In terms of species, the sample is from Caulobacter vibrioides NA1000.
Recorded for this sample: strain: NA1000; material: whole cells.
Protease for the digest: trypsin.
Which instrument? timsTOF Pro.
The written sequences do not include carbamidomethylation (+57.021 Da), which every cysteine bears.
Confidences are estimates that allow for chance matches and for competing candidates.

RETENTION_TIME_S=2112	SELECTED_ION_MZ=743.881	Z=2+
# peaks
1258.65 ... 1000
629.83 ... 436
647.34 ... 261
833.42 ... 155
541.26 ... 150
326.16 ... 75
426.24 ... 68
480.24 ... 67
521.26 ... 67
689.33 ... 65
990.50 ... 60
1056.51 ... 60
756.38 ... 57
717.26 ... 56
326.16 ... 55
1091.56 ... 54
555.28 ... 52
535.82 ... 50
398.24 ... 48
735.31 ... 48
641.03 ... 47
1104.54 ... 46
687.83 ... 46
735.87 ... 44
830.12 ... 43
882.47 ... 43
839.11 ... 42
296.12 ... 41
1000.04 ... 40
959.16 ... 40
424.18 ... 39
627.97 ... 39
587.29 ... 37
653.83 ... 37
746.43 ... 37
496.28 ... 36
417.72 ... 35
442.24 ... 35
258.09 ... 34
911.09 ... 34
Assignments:
647.34,y5
833.42,y6 +W
1258.65,y11
629.83,y11²⁺
555.28,b6
480.24,b5-H2O
426.24,internal PATGV
Top candidate: IDPATGVWPTHHR - 80% / another sequence or form - 20%